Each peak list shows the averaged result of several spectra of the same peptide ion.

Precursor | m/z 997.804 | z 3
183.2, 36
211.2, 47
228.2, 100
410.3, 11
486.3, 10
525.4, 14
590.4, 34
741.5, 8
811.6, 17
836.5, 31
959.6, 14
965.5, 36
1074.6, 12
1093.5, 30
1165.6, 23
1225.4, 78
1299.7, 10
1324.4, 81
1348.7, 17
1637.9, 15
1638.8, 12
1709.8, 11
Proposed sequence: SGTVPTPLVVGFGAAC[Carbamidomethyl]EIAAQEMDYDHR (90%)
Mods: carbamidomethylation on C16
Share of listed intensity explained: 71%
Backbone bonds with an ion: 8 of 27
Order not fixed by the main ion series: S1-V4, P5-T6, P7-A15, C16-E17, I18-A20, M23-D24, Y25-R28
Peak labels: 228.2 b3-H2O; 1324.4 y24++; 1225.4 y22++; 965.5 y7; 590.4 y4; 836.5 y6; 1093.5 y8; 1348.7 y11; 1637.9 y13; 525.4 b6-H2O; 1638.8 y13 M+1; 410.3 y3-NH3

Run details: organism=Zea mays. Precursor fragmentation: HCD. Fragment m/z values are accurate only to about 0.5.